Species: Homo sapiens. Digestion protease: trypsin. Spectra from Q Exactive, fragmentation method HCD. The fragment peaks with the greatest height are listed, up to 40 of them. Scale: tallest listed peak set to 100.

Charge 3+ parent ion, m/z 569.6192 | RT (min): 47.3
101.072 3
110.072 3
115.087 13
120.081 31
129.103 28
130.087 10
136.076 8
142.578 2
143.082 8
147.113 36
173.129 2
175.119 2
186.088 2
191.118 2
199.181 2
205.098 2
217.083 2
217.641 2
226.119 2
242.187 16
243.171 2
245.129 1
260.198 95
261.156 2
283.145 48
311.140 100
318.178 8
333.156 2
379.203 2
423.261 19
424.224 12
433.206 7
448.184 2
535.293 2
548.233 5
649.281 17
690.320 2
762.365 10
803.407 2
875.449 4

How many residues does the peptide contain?
Its length is 15 residues.

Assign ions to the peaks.
* 147.113 = y1 +K
* 261.156 = y2 +N
* 318.178 = y3 +G
* 433.206 = y4 +D
* 548.233 = y5 +D
* 649.281 = y6 +T
* 762.365 = y7 +L
* 875.449 = y8 +L
* 143.082 = b2 +AA
* 129.103 = y1-H2O
* 130.087 = y1-NH3
* 115.087 = a2
* 333.156 = int FGQ
* 448.184 = int FGQD
* 101.072 = immonium Q
* 120.081 = immonium F

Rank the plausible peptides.
AAFGQDK[GG]LLTDDGNK - 0.99

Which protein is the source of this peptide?
26S proteasome non-ATPase regulatory subunit 2 (PSMD2, Q13200), residues 383 to 397.

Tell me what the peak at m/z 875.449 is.
The signal at m/z 875.449 corresponds to y8, namely the last 8 residues (LLTDDGNK), charge 1+.